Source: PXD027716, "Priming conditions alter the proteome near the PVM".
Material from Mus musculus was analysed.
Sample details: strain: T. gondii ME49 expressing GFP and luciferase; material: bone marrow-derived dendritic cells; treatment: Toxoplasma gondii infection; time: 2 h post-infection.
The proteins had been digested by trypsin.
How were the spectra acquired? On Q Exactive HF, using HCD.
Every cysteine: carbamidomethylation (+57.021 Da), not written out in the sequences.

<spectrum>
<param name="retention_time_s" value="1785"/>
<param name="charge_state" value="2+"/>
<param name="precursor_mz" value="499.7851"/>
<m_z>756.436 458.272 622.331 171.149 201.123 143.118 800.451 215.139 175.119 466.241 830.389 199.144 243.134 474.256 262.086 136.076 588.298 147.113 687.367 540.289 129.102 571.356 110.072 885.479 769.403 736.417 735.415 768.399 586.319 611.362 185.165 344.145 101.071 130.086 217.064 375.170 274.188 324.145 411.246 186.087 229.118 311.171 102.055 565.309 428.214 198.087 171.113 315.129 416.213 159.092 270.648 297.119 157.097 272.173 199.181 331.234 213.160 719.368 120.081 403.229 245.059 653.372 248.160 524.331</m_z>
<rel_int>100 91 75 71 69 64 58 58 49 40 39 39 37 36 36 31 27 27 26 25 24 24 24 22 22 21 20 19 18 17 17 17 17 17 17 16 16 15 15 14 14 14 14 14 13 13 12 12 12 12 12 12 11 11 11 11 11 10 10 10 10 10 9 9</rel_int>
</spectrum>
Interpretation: LEGQIPVSR
Certainty: 99%
Other candidates: nothing close
Modifications: none; Elemental formula: C43H75N13O14; Matched intensity: 27%; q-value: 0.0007; From protein: Class II histocompatibility antigen, M alpha chain (H2-DMa, P28078); Protein positions: 116-124; Observed mass: 997.556 Da; Residues whose order the peaks leave open: G3-Q4, P6-S8
Ion assignments: 101.071 Q immonium, 102.055 E immonium, 175.119 y1+, 215.139 a2+, 243.134 b2+, 297.119 internal-EGQ-H2O, 315.129 internal-EGQ, 428.214 b4+, 458.272 y4+, 571.356 y5+, 756.436 y7+, 885.479 y8+
Probably co-isolated: VVIVNPETK, 2+, precursor 499.80. Ions: 147.113 y1+, 199.144 b2+, 248.160 y2+, 474.256 y4+, 588.298 y5+, 687.367 y6+, 800.451 y7+